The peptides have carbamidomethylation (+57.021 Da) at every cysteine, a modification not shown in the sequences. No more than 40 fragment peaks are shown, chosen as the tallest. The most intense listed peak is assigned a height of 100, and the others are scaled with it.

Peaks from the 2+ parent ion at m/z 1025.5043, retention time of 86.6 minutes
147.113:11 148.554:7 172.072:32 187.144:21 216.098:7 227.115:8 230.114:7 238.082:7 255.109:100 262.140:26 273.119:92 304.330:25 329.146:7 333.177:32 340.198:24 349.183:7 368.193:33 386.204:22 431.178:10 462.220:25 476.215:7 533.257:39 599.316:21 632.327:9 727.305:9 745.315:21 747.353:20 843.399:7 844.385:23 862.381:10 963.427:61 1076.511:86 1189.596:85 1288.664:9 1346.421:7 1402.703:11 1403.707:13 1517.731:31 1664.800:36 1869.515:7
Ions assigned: 255.109 b3-H2O, 273.119 b3, 1076.511 y10, 1189.596 y11, 963.427 y9, 533.257 y5, 1664.800 y15, 368.193 b4-H2O, 172.072 b2, 844.385 b8-NH3, 386.204 b4, 745.315 b7-NH3, 747.353 y7, 1403.707 y13 isotope, 1402.703 y13, 862.381 y8, 431.178 int TDDV, 1288.664 y12, 632.327 y6, 216.098 int NT, 476.215 int FDNV, 329.146 int DNV, 843.399 b8-H2O
Rank 1: GNTIFDNVIITDDVKEADA
Confidence: 99%
Mods: none
Molecular formula: C88H140N22O34
Calculated monoisotopic mass: 2048.9902 Da
Precursor mass error: +1.9 ppm
Matched intensity: 73%
Cleavages seen: 12 of 18
Peptide ends: one end was not made by the enzyme
Order not shown by the fragments: G1-N2, F5-D6, K15-A19

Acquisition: Protease: trypsin. Measurements were performed with Q Exactive as the instrument.